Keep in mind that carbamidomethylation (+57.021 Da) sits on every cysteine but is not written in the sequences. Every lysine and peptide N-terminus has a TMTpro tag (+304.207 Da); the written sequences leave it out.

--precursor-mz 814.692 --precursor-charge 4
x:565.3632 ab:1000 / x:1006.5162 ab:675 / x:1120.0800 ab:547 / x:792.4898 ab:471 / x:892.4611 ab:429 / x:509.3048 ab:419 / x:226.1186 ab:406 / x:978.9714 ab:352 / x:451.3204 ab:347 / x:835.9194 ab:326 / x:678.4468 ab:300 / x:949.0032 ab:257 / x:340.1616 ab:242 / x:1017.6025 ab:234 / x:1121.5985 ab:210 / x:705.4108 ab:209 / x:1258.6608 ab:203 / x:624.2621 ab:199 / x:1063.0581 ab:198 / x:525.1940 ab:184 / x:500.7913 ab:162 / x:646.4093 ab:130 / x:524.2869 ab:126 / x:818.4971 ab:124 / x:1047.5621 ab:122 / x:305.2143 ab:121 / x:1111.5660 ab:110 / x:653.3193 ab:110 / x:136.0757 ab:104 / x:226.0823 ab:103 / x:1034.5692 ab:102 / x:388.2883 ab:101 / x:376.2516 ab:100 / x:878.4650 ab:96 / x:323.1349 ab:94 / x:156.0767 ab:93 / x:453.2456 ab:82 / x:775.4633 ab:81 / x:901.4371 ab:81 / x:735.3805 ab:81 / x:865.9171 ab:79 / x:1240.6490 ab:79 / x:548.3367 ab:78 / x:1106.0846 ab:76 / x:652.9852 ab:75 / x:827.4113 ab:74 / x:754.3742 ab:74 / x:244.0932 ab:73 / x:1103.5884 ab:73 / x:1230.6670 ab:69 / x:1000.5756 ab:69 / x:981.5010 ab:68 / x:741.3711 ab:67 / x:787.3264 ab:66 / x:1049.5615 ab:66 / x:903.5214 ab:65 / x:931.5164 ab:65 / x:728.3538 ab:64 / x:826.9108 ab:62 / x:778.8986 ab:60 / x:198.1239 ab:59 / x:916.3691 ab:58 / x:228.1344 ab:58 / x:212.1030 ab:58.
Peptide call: ALSEISESHPNSNLLDLNPQNINK - 99%
Calculated monoisotopic mass: 3254.7392 Da; Backbone bonds with an ion: 18 of 23; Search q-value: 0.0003; Order not fixed by the main ion series: L2-E4, S6-E7, P10-N11, P19-Q20
Peak annotations: 451.3204 (y1); 565.3632 (y2); 678.4468 (y3); 792.4898 (y4); 1017.6025 (y6); 509.3048 (y6++); 376.2516 (b1); 705.4108 (b4); 818.4971 (b5); 1034.5692 (b7); 1121.5985 (b8); 1258.6608 (b9); 735.3805 (b11++); 778.8986 (b12++); 835.9194 (b13++); 892.4611 (b14++); 949.0032 (b15++); 1006.5162 (b16++); 1063.0581 (b17++); 1120.0800 (b18++); 548.3367 (y2-NH3); 775.4633 (y4-NH3); 903.5214 (y5-NH3); 1000.5756 (y6-NH3); 500.7913 (y6-NH3++); 1103.5884 (b8-H2O); 1240.6490 (b9-H2O); 826.9108 (b13-H2O++); 827.4113 (b13-NH3++); 1111.5660 (b18-NH3++); 1230.6670 (a9); 198.1239 (internal PQ-CO); 212.1030 (internal PN); 226.1186 (internal PQ); 228.1344 (internal NL); 340.1616 (internal NPQ); 453.2456 (internal LNPQ); 305.2143 (cleaved tag)

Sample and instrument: This sample is of Mus musculus origin. Experimental condition: extract: streptavidin-enriched biotinylated proteins; fraction: fraction 6. Enzyme used for proteolysis: trypsin. Fragment ions were generated by HCD.